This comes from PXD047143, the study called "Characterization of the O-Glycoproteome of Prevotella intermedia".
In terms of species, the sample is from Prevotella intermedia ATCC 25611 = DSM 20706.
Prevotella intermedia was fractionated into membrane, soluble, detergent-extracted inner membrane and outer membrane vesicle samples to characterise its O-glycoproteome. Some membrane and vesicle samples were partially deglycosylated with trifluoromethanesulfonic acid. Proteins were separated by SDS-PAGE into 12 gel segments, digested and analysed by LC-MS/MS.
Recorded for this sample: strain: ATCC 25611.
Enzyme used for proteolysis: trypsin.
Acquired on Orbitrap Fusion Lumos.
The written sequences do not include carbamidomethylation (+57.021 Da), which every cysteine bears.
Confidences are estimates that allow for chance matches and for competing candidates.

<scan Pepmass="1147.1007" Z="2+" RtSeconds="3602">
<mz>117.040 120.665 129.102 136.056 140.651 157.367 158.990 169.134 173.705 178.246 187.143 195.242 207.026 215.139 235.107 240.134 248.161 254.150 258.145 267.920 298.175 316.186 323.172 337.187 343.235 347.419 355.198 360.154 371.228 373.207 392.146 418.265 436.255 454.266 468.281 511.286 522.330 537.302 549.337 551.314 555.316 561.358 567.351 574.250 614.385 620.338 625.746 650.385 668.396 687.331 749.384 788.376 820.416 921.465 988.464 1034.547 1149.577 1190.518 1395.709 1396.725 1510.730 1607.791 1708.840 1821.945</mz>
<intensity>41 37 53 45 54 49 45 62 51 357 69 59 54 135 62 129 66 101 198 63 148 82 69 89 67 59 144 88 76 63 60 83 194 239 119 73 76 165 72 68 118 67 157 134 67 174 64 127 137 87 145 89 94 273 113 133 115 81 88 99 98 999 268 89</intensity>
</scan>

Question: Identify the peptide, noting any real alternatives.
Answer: {"VGTLTLTPDFVDITAEW[+15.9949]SIAK": "very likely"}

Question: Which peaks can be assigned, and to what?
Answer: 418.27: y4; 620.34: y5; 749.38: y6; 820.42: y7; 921.47: y8; 1034.55: y9; 1149.58: y10; 1395.71: y12; 1510.73: y13; 1607.79: y14; 1708.84: y15; 258.15: b3; 371.23: b4; 240.13: b3-H2O; 454.27: b5-H2O; 567.35: b6-H2O; 668.40: b7-H2O; 129.10: a2; 343.24: a4; 187.14: internal TL-CO; 215.14: internal TL; 298.18: internal TLT-H2O; 316.19: internal TLT; 360.15: internal PDF; 373.21: internal GTLT; 574.25: internal PDFVD; 687.33: internal PDFVDI; 1396.73: y12 13C

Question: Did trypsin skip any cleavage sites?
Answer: The peptide contains none.

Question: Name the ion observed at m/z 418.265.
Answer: The m/z 418.265 peak is y4, meaning the last 4 residues (SIAK), charge 1+.

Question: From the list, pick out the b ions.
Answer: b3 and b4.

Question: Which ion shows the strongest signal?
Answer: The ion y14 gives the peak at m/z 1607.791; it corresponds to the last 14 residues (PDFVDITAEWSIAK), charge 1+.